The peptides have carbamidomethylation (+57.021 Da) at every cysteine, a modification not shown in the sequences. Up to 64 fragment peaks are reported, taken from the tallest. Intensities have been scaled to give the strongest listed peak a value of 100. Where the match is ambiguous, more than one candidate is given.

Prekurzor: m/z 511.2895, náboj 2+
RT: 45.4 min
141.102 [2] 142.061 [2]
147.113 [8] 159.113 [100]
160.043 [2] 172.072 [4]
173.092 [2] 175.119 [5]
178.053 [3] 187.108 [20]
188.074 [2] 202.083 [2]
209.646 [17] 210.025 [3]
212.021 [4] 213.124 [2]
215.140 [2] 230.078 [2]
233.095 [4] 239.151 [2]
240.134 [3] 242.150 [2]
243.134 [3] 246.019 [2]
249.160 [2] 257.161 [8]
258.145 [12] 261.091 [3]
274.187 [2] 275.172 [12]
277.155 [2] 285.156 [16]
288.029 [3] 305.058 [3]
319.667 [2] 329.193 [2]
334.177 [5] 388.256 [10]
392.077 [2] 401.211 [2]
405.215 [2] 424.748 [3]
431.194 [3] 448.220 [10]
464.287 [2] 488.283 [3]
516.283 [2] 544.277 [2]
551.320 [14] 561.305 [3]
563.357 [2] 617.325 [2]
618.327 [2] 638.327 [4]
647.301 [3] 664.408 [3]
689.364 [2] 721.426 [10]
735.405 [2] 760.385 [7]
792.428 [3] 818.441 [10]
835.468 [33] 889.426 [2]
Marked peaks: a2 (159.113), y7 (835.468), b2 (187.108), int NGL (285.156), y4 (551.320), y2 (275.172), y2-NH3 (258.145), y6 (721.426), y3 (388.256), int NGLY (448.220), y7-NH3 (818.441), y2-H2O (257.161), y1 (147.113), int GLY (334.177), int NG (172.072), y5 (664.408), int YIQ (405.215), int LY-CO (249.160), int IQ (242.150), int LY (277.155)
Suggested sequence: SVNGLYIQK (99%)
PTMs: none; Precursor mass error: +4.0 ppm; Intensity explained: 68%; Backbone bonds with an ion: 7 of 8; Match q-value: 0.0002; Taxon: Mus musculus; Order taken from the database: S1-V2

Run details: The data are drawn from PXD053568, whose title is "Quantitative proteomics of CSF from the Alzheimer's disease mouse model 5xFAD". Taxon: Mus musculus. Conditions of this sample: material: cerebrospinal fluid. Cleavage enzyme: trypsin. The instrument in this experiment was Q Exactive HF; ions were fragmented by HCD.